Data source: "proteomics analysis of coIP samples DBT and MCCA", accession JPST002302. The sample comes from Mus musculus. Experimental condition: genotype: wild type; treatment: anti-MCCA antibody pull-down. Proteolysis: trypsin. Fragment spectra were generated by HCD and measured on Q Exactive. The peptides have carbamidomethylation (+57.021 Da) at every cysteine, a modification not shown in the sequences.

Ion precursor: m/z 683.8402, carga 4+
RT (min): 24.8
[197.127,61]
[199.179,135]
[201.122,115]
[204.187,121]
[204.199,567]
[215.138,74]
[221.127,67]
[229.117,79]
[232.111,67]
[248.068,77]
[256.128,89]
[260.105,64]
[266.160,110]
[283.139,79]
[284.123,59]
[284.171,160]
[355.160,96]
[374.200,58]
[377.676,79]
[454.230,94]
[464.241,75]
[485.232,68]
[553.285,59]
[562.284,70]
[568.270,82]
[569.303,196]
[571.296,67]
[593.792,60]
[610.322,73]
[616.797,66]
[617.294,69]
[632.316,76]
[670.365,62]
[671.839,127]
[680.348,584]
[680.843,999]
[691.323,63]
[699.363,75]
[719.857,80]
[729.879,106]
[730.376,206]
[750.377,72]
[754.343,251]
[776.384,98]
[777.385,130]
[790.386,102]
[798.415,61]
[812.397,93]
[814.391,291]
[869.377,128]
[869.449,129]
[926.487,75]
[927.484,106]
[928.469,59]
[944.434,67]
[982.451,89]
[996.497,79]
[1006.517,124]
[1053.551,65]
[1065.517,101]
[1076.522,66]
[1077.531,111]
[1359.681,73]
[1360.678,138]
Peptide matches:
1. VAEGQTLDLSCVVPGQ(deam)AHAQVTWHK (prob. 0.95)
Mods: deamidation on Q16; Molecular formula: C119H186N34O38S; Monoisotopic mass: 2731.3388 Da; Explained intensity: 42%; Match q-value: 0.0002; From protein: Basement membrane-specific heparan sulfate proteoglycan core protein (Hspg2, Q05793); Residues whose order the peaks leave open: V1-Q5, T6-L7, S10-V12, G15-A17, T22-W23, H24-K25
Assignments:
y2	284.171
y4	571.296
y5	670.365
y6	798.415
y7	869.449
y8	1006.517
y11^2	632.316
y12	1360.678
y12^2	680.843
y12^3	454.230
y13^2	730.376
b5	485.232
b7	699.363
b8	814.391
b9	927.484
y2-18	266.160
y4-18	553.285
y12-18^2	671.839
y19-17^2	1065.517
b6-18	568.270
b10-18	996.497
int(PGQ(deam))	284.123
int(PGQ(deam)A)	355.160